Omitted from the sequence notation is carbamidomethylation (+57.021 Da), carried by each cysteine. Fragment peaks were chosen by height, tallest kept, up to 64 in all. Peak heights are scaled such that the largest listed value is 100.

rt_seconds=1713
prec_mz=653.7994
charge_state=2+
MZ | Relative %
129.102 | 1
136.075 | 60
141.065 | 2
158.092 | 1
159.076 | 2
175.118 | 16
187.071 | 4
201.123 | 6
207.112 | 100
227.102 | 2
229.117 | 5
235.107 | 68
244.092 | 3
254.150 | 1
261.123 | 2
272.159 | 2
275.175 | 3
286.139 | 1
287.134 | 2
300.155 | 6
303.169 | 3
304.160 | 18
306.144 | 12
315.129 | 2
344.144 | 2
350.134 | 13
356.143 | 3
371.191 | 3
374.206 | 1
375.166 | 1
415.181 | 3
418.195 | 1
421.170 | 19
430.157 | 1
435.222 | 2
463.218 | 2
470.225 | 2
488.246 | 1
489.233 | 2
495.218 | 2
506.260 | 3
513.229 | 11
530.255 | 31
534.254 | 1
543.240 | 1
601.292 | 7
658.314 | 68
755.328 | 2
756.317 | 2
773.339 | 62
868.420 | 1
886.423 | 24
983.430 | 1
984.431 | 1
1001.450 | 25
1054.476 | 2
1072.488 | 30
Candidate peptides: {"AYADIDGAPEER": 0.99}
Elemental formula: C55H83N15O22 | Theoretical neutral mass: 1305.5837 Da | Intensity explained: 95% | Cleavages seen: 9 of 11 | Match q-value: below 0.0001 | From protein: Elongation factor Tu, chloroplastic (tufA, A0T0K6) | Location: 46-57 | Taxon: Phaeodactylum tricornutum | Order not shown by the fragments: A1-Y2, P9-E10
Matched peaks: Y immonium = 136.075, y1-NH3 = 158.092, int. AD-CO = 159.076, y1 = 175.118, int. AD = 187.071, int. DI-CO = 201.123, a2 = 207.112, int. PE = 227.102, int. DI = 229.117, b2 = 235.107, int. DGA = 244.092, int. IDG = 286.139, y2-NH3 = 287.134, int. ADI = 300.155, y2 = 304.160, b3 = 306.144, int. DID = 344.144, int. YAD = 350.134, int. PEE = 356.143, int. ADID = 415.181, b4 = 421.170, int. YADI = 463.218, a5 = 506.260, y4-NH3 = 513.229, y4 = 530.255, b5 = 534.254, y5 = 601.292, y6 = 658.314, y7-H2O = 755.328, y7-NH3 = 756.317, y7 = 773.339, y8-H2O = 868.420, y8 = 886.423, y9-NH3 = 984.431, y9 = 1001.450, y10-H2O = 1054.476, y10 = 1072.488

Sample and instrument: The sample was obtained from Phaeodactylum tricornutum. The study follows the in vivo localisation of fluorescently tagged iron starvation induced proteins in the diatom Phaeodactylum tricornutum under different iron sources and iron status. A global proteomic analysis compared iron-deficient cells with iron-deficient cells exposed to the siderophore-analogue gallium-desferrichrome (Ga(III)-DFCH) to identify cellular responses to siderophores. Sample conditions: material: cells. enzyme=trypsin. Run on Q Exactive Plus.